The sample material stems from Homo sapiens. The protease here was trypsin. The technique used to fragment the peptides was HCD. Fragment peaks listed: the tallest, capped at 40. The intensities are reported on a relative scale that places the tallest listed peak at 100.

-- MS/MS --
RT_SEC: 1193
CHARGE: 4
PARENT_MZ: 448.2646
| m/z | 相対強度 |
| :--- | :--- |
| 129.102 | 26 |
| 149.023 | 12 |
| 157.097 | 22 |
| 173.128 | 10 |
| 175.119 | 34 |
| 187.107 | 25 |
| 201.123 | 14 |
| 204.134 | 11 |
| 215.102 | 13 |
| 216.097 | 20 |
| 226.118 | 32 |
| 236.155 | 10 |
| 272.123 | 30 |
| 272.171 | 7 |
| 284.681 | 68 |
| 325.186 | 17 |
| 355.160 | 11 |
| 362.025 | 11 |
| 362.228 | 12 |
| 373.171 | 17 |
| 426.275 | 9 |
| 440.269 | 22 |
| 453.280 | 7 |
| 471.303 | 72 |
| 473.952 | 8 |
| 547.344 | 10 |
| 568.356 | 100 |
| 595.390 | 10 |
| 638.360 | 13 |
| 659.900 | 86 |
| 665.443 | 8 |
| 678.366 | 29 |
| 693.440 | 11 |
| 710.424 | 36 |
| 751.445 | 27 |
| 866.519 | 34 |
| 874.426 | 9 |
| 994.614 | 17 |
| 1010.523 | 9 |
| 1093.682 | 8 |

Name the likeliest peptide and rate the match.
1) VGDVTPQVKGGALPPAKR (prob. 0.99)

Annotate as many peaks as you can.
m/z 175.119: y1+
m/z 471.303: y4+
m/z 236.155: y4++
m/z 568.356: y5+
m/z 284.681: y5++
m/z 866.519: y9+
m/z 994.614: y10+
m/z 1093.682: y11+
m/z 547.344: y11++
m/z 659.900: y13++
m/z 440.269: y13+++
m/z 710.424: y14++
m/z 473.952: y14+++
m/z 157.097: b2+
m/z 272.123: b3+
m/z 751.445: y15-NH3++
m/z 129.102: a2+
m/z 173.128: VT-CO internal
m/z 187.107: DV-CO internal
m/z 201.123: VT internal
m/z 215.102: DV internal
m/z 226.118: PQ internal
m/z 325.186: PQV internal
m/z 373.171: GDVT internal
m/z 453.280: PQVK internal

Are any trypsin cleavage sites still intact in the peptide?
The count is 2, after K9 and K17.

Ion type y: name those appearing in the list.
y1, y4, y5, y9, y10, y11, y13 and y14.